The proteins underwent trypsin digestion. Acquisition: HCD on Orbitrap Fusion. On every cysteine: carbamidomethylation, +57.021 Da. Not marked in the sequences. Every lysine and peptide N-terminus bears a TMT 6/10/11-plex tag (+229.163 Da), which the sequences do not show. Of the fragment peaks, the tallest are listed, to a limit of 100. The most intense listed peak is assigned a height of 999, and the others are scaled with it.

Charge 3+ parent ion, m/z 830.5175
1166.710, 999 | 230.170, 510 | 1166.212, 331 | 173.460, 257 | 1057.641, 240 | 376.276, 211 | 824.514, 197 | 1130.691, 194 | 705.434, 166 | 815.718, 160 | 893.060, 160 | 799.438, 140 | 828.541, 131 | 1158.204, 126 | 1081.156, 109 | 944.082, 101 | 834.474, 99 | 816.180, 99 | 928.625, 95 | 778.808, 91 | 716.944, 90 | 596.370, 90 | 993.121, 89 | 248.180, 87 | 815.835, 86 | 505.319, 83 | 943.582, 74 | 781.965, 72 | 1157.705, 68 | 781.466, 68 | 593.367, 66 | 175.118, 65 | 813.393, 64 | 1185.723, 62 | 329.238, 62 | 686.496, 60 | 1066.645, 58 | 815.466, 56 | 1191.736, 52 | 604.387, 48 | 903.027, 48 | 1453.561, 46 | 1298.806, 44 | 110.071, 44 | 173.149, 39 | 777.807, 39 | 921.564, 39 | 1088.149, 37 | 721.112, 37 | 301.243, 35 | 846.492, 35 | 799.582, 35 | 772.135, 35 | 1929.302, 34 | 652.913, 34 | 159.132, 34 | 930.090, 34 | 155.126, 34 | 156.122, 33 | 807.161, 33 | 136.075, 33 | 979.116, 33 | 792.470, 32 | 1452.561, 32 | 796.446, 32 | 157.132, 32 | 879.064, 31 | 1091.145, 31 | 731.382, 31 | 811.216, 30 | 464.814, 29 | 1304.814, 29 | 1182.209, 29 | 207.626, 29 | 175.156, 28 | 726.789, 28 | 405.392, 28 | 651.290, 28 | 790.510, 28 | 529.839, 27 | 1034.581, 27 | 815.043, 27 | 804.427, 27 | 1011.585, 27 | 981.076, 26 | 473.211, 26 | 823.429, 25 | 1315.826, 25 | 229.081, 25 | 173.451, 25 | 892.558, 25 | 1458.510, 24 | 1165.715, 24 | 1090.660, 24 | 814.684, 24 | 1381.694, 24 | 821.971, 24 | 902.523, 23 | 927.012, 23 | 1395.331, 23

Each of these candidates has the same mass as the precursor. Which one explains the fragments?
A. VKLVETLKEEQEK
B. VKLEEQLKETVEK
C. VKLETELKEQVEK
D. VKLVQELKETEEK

Result: B, VKLEEQLKETVEK. The counts of b and y ions that match are 10 for A, 26 for B, 15 for C and 10 for D.

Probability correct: 0.99
Peak annotations: intact tag = 230.170 | a1 = 301.243 | b1 = 329.238 | y1 = 376.276 | b4++ = 464.814 | y2 = 505.319 | b6++ = 593.367 | y6++ = 596.370 | y3 = 604.387 | y7++ = 652.913 | b2 = 686.496 | y4 = 705.434 | y8++ = 716.944 | y12+++ = 721.112 | y9++ = 781.466 | y9++ iso1 = 781.965 | b3 = 799.582 | p-H2O+++ = 824.514 | b8++ = 828.541 | y5 = 834.474 | b9++ = 893.060 | y11++ = 902.523 | y11++ iso1 = 903.027 | b4 = 928.625 | b10++ = 943.582 | b10++ iso1 = 944.082 | b11++ = 993.121 | b12++ = 1057.641 | y12++ = 1081.156 | b6 = 1185.723 | y6 = 1191.736 | b7 = 1298.806 | y7 = 1304.814